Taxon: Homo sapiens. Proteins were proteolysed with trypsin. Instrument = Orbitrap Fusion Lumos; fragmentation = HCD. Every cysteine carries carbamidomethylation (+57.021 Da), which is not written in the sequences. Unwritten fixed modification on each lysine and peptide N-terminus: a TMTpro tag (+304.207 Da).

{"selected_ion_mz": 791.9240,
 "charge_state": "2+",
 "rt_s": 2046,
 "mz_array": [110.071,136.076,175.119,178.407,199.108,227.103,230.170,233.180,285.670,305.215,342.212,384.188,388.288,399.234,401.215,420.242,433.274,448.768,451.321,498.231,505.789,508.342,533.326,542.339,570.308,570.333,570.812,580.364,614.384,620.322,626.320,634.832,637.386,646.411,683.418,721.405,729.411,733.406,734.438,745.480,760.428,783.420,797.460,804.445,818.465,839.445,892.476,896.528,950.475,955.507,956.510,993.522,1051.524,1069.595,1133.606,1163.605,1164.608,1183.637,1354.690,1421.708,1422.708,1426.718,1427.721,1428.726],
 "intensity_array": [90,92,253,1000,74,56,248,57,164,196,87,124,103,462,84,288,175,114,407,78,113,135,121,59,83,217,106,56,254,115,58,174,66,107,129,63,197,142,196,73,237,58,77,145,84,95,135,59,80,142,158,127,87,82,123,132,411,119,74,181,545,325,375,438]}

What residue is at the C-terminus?
Residue: arginine (R).

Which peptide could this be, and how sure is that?
DLTSYAINPER
Certainty: confident, 99%

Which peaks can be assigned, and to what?
420.24 (b1); 175.12 (y1); 305.22 (whole tag); 956.51 (b6 iso1); 955.51 (b6); 1163.61 (y10); 384.19 (y3-NH3); 533.33 (b2); 136.08 (immonium Y); 401.22 (y3); 498.23 (y4-NH3); 721.41 (b4)
Likely interfering peptide: DLIVSGDEK [z=2] - 451.32 (y1); 580.36 (y2); 646.41 (b3); 745.48 (b4); 839.45 (y5); 1133.61 (b8)